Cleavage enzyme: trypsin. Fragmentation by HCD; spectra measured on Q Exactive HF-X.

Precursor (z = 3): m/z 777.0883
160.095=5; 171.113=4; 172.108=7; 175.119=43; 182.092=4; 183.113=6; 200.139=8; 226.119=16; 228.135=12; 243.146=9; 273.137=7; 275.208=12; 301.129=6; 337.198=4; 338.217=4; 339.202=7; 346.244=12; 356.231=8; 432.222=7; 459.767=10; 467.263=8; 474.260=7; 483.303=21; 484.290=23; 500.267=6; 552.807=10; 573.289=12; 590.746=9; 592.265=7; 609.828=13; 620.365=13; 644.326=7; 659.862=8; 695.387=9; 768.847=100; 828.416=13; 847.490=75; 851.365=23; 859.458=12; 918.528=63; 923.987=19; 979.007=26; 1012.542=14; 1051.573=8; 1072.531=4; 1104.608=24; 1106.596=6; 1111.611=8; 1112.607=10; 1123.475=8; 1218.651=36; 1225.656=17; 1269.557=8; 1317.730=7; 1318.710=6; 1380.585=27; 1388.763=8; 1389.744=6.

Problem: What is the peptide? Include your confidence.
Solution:
1. LNKQQTDIAVNWAGGLHHAKK (high, 99%)

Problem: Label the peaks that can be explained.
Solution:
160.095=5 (?); 171.113=4 (internal AV); 172.108=7 (?); 175.119=43 (?); 182.092=4 (?); 183.113=6 (?); 200.139=8 (a2); 226.119=16 (?); 228.135=12 (b2); 243.146=9 (internal NK); 273.137=7 (internal NW-CO); 275.208=12 (y2); 301.129=6 (internal NW); 337.198=4 (internal HAK); 338.217=4 (b3-H2O); 339.202=7 (b3-NH3); 346.244=12 (y3); 356.231=8 (b3); 432.222=7 (?); 459.767=10 (y9++); 467.263=8 (b4-NH3); 474.260=7 (internal HHAK); 483.303=21 (y4); 484.290=23 (b4); 500.267=6 (?); 552.807=10 (y10++); 573.289=12 (?); 590.746=9 (?); 592.265=7 (?); 609.828=13 (y11++); 620.365=13 (y5); 644.326=7 (?); 659.862=8 (?); 695.387=9 (b6-H2O); 768.847=100 (?); 828.416=13 (b7); 847.490=75 (y8); 851.365=23 (?); 859.458=12 (y16++); 918.528=63 (y9); 923.987=19 (b17++); 979.007=26 (y18-NH3++); 1012.542=14 (b9); 1051.573=8 (y19++); 1072.531=4 (?); 1104.608=24 (y10); 1106.596=6 (?); 1111.611=8 (b10); 1112.607=10 (b10 M+1); 1123.475=8 (?); 1218.651=36 (y11); 1225.656=17 (b11); 1269.557=8 (?); 1317.730=7 (y12); 1318.710=6 (?); 1380.585=27 (?); 1388.763=8 (y13); 1389.744=6 (?).

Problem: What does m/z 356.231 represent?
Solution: The ion b3 gives the peak at m/z 356.231; it corresponds to the first 3 residues (LNK), charge 1+.